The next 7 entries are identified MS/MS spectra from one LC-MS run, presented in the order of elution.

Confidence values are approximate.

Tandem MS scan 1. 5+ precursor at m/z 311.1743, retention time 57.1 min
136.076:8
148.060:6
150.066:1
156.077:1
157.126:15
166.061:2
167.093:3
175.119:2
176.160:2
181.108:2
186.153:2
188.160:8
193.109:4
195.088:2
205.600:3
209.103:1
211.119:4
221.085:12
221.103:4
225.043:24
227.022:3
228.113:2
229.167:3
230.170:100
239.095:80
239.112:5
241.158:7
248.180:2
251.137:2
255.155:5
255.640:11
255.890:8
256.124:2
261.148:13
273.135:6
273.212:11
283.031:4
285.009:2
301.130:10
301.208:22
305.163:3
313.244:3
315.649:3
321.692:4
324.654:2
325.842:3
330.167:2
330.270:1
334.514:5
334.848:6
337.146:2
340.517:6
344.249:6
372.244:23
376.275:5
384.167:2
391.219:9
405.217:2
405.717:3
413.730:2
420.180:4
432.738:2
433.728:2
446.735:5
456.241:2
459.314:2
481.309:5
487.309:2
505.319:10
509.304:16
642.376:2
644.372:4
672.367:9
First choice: [TMT6plex]-AAHYHTHK[TMT6plex]E
Confidence: 99%
Peak assignments: 136.08 [immonium Y] | 148.06 [y1] | 230.17 [intact tag] | 251.14 [y8^5] | 255.16 [b3^2] | 273.21 [a1] | 301.21 [b1] | 321.69 [y3^2] | 344.25 [a2] | 372.24 [b2] | 405.22 [b5^2] | 446.74 [b6-H2O^2] | 481.31 [a3] | 487.31 [y2-H2O] | 505.32 [y2] | 509.30 [b3] | 642.38 [y3] | 644.37 [a4] | 672.37 [b4]

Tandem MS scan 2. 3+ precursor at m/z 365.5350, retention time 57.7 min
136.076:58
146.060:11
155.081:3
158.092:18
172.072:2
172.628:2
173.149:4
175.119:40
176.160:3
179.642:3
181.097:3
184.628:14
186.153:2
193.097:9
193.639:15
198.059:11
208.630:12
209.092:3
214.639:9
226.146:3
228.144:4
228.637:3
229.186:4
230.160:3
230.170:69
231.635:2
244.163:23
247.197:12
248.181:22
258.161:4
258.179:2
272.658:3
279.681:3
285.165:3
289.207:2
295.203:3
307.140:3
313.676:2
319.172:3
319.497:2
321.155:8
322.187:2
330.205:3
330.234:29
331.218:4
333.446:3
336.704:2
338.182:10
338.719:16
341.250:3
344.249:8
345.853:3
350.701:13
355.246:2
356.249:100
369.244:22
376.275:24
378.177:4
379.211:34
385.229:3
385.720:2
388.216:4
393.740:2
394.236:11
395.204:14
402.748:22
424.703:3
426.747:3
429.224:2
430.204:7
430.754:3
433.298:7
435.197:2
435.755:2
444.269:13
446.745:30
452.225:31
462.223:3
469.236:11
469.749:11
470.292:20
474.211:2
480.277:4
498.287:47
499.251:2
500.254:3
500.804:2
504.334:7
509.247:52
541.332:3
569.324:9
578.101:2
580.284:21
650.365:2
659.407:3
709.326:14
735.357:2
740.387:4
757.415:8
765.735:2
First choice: [TMT6plex]-REAGGGYR
Confidence: 99%
Peak assignments: 136.08 [immonium Y] | 158.09 [y1-NH3] | 172.07 [GGG internal] | 175.12 [y1] | 193.64 [b1^2] | 230.17 [intact tag] | 258.16 [b2^2] | 285.17 [b3-NH3^2] | 313.68 [b4-NH3^2] | 321.16 [y2-NH3] | 322.19 [b4^2] | 338.18 [y2] | 350.70 [b5^2] | 378.18 [y3-NH3] | 379.21 [b6^2] | 395.20 [y3] | 435.20 [y4-NH3] | 452.23 [y4] | 498.29 [b2-NH3] | 509.25 [y5] | 569.32 [b3-NH3] | 580.28 [y6] | 709.33 [y7] | 740.39 [b6-NH3] | 757.42 [b6]

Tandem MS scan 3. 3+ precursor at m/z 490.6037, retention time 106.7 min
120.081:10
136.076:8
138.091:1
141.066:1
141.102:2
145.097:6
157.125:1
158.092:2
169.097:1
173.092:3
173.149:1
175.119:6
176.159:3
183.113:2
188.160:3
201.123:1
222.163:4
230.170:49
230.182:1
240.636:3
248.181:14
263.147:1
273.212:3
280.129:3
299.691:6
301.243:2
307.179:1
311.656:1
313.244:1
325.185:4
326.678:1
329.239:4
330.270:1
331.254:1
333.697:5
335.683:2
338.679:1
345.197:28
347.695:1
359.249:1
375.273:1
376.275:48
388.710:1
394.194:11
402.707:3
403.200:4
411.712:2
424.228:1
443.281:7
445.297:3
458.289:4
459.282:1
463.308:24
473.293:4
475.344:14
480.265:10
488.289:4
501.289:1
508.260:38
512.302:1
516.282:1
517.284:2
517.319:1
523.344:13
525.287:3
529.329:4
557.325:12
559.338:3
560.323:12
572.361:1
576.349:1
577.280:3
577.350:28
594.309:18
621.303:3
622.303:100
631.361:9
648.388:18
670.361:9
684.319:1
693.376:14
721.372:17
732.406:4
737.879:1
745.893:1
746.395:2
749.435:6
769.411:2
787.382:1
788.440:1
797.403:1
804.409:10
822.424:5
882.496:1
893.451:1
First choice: [TMT6plex]-DYNVTANSK[TMT6plex]
Confidence: 99%
Peak assignments: 136.08 [immonium Y] | 145.10 [TA-CO internal] | 173.09 [TA internal] | 183.11 [VT-H2O internal] | 201.12 [VT internal] | 230.17 [intact tag] | 345.20 [b1] | 359.25 [y1-NH3] | 376.28 [y1] | 445.30 [y2-H2O] | 463.31 [y2] | 480.27 [a2] | 508.26 [b2] | 559.34 [y3-H2O] | 560.32 [y3-NH3] | 577.35 [y3] | 594.31 [a3] | 622.30 [b3] | 631.36 [y4-NH3] | 648.39 [y4] | 693.38 [a4] | 721.37 [b4] | 732.41 [y5-NH3] | 749.44 [y5] | 804.41 [b5-H2O] | 822.42 [b5] | 893.45 [b6]

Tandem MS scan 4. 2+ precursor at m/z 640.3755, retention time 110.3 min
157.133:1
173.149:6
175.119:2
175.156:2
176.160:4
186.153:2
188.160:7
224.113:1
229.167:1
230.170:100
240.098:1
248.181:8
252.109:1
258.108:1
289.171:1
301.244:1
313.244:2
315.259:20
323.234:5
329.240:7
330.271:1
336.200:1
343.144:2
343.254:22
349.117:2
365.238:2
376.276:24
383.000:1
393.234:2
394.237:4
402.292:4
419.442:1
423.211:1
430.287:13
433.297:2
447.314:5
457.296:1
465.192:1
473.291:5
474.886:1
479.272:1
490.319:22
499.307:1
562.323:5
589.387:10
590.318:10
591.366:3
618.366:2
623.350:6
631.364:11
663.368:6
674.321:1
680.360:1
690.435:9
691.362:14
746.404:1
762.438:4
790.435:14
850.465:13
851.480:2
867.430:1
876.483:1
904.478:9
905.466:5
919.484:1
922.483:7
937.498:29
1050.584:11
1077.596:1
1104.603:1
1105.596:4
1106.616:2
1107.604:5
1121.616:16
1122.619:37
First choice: [TMT6plex]-LSC[Carbamidomethyl]TVNK[TMT6plex]
Confidence: 99%
Peak assignments: 230.17 [intact tag] | 315.26 [a1] | 343.25 [b1] | 349.12 [SC[Carbamidomethyl]T internal] | 376.28 [y1] | 402.29 [a2] | 430.29 [b2] | 473.29 [y2-NH3] | 490.32 [y2] | 562.32 [a3] | 589.39 [y3] | 590.32 [b3] | 631.36 [precursor-H2O^2] | 663.37 [a4] | 690.44 [y4] | 691.36 [b4] | 762.44 [a5] | 790.44 [b5] | 850.47 [y5] | 876.48 [a6] | 904.48 [b6] | 919.48 [y6-H2O] | 937.50 [y6]

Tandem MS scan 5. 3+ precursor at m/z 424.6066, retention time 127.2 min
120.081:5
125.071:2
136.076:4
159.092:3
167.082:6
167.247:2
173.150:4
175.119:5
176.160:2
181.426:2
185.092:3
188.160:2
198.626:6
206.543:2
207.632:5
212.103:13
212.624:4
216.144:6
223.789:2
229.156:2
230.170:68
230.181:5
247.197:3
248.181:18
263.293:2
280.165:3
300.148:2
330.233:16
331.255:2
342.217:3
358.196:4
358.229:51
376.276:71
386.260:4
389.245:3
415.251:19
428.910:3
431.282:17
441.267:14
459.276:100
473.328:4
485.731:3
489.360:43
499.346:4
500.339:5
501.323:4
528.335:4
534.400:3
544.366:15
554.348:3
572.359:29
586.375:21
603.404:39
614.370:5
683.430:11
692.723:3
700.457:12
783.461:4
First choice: [TMT6plex]-QTLPNLK[TMT6plex]
Confidence: 99%
Peak assignments: 212.10 [PN internal] | 230.17 [intact tag] | 330.23 [a1] | 342.22 [y4-NH3^2] | 358.23 [b1] | 376.28 [y1] | 431.28 [a2] | 441.27 [b2-H2O] | 459.28 [b2] | 489.36 [y2] | 544.37 [a3] | 554.35 [b3-H2O] | 572.36 [b3] | 586.38 [y3-NH3] | 603.40 [y3] | 683.43 [y4-NH3] | 700.46 [y4] | 783.46 [b5]

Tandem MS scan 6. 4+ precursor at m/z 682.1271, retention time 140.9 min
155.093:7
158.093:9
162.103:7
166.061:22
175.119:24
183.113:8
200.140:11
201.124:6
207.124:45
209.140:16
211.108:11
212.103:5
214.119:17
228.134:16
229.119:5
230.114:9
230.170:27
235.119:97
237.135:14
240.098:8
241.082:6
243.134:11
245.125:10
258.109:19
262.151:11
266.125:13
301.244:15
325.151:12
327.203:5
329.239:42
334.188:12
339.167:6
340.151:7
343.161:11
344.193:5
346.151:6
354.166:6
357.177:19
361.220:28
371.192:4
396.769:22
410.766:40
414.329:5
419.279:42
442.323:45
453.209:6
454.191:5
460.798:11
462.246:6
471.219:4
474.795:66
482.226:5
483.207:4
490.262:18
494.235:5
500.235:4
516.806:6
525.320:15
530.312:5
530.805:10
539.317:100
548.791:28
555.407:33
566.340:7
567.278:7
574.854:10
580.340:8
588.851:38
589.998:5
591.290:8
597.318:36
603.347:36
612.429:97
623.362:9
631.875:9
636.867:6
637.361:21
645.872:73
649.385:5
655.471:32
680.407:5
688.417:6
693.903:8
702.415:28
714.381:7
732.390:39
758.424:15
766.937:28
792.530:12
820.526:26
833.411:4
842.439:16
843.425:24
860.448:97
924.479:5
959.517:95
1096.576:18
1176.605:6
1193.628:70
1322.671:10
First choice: [TMT6plex]-VILGAHQEVNLEPHVQEIEVSR
Confidence: 99%
Peak assignments: 158.09 [y1-NH3] | 175.12 [y1] | 200.14 [NL-CO internal] | 201.12 [EV-CO internal] | 207.12 [PH-CO internal] | 209.14 [HV-CO internal] | 211.11 [EV-H2O internal] | 214.12 [VN internal] | 228.13 [NL internal] | 229.12 [EV internal] | 230.11 [QE-CO internal] | 230.17 [intact tag] | 235.12 [PH internal] | 237.14 [HV internal] | 240.10 [QE-H2O internal] | 243.13 [LE internal] | 245.13 [y2-NH3] | 258.11 [QE internal] | 262.15 [y2] | 266.13 [HQ internal] | 301.24 [a1] | 325.15 [EVN-H2O internal] | 327.20 [VNL internal] | 329.24 [b1] | 334.19 [PHV internal] | 339.17 [QEV-H2O internal] | 343.16 [EVN internal] | 344.19 [y3-NH3] | 357.18 [QEV internal] | 361.22 [y3] | 371.19 [QEI internal] | 410.77 [b6^2] | 414.33 [a2] | 442.32 [b2] | 462.25 [PHVQ internal] | 471.22 [QEVN internal] | 474.80 [b7^2] | 490.26 [y4] | 494.24 [HQEV internal] | 500.24 [QEIE internal] | 530.31 [b8-H2O^2] | 530.81 [b8-NH3^2] | 539.32 [b8^2] | 548.79 [y9^2] | 555.41 [b3] | 580.34 [b9-NH3^2] | 588.85 [b9^2] | 591.29 [PHVQE internal] | 597.32 [y10^2] | 603.35 [y5] | 612.43 [b4] | 636.87 [b10-H2O^2] | 637.36 [b10-NH3^2] | 645.87 [b10^2] | 693.90 [b11-NH3^2] | 702.42 [b11^2] | 714.38 [y6-H2O] | 732.39 [y6] | 758.42 [b12-NH3^2] | 766.94 [b12^2] | 792.53 [a6] | 820.53 [b6] | 842.44 [y7-H2O] | 843.43 [y7-NH3] | 860.45 [y7] | 959.52 [y8] | 1096.58 [y9] | 1176.61 [y10-NH3] | 1193.63 [y10] | 1322.67 [y11]

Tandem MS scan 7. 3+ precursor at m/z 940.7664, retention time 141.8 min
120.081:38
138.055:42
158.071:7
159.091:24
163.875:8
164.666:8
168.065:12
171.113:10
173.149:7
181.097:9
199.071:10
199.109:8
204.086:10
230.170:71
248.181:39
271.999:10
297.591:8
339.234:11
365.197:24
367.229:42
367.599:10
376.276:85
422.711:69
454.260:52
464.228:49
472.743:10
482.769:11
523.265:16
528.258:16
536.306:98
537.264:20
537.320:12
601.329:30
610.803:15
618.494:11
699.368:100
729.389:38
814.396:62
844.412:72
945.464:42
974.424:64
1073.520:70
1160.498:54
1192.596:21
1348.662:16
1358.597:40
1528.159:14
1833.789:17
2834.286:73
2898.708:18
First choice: [TMT6plex]-HSFQDTQFQNPTWC[Carbamidomethyl]DYC[Carbamidomethyl]K[TMT6plex]
Confidence: 99%
Peak assignments: 120.08 [immonium F] | 159.09 [immonium W] | 171.11 [PT-CO internal] | 181.10 [PT-H2O internal] | 199.11 [PT internal] | 230.17 [intact tag] | 339.23 [a1] | 365.20 [b4^2] | 367.23 [b1] | 376.28 [y1] | 422.71 [b5^2] | 454.26 [b2] | 464.23 [b6-H2O^2] | 528.26 [b7-H2O^2] | 536.31 [y2] | 537.26 [b7^2] | 601.33 [b3] | 610.80 [b8^2] | 699.37 [y3] | 729.39 [b4] | 814.40 [y4] | 844.41 [b5] | 945.46 [b6] | 974.42 [y5] | 1073.52 [b7] | 1160.50 [y6] | 1348.66 [b9] | 1358.60 [y8]

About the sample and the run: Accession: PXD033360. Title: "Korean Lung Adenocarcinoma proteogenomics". Organism of origin: Homo sapiens. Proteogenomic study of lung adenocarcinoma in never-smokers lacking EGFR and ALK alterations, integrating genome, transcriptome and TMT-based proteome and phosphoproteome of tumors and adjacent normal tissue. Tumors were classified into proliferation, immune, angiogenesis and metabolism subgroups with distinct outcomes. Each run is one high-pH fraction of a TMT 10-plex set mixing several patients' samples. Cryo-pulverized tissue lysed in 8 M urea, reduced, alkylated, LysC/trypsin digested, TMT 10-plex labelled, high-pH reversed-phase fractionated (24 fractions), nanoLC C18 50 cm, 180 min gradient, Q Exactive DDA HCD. Recorded for this sample: material: lung tissue; clinical group: never-smoker lung adenocarcinoma without EGFR or ALK alteration; extract: tryptic peptides, high-pH reversed-phase fraction, global proteome; fraction: 15. Enzymatic digestion was performed using trypsin. Instrument and fragmentation method: Q Exactive, HCD.